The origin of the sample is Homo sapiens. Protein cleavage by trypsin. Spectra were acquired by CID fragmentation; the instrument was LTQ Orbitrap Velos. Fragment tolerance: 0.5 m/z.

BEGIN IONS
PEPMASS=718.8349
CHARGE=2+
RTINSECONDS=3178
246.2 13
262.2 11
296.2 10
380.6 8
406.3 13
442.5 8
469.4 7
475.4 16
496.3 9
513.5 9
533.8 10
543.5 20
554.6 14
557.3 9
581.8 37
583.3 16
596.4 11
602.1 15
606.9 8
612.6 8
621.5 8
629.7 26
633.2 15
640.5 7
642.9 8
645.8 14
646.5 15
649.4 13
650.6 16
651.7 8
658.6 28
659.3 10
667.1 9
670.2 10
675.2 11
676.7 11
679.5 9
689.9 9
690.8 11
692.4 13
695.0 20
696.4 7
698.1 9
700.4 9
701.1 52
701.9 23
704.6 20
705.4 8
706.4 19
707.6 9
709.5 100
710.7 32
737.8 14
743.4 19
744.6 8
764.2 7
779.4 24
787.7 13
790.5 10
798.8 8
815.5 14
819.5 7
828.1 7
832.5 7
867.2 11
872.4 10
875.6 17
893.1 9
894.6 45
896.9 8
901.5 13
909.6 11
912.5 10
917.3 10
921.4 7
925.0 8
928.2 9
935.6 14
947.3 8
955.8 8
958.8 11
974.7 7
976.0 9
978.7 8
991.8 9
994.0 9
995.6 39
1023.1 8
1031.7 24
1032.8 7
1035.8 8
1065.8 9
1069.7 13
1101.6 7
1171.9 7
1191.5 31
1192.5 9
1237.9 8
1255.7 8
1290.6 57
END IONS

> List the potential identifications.
YNQPFEDTPVVQ (confident, 99%)

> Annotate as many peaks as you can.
{"precursor-H2O(2+)": 709.5, "b11": 1290.6, "b7": 894.6, "b8": 995.6, "b10": 1191.5, "y6": 658.6, "b6": 779.4, "y9": 1031.7, "y5": 543.5, "a4": 475.4, "b5": 650.6, "y2": 246.2, "b3": 406.3, "y7": 787.7, "b10 isotope": 1192.5, "b5 isotope": 651.7, "y11-H2O": 1255.7, "y4": 442.5, "b8-NH3": 978.7, "y6-H2O": 640.5, "y9 isotope": 1032.8}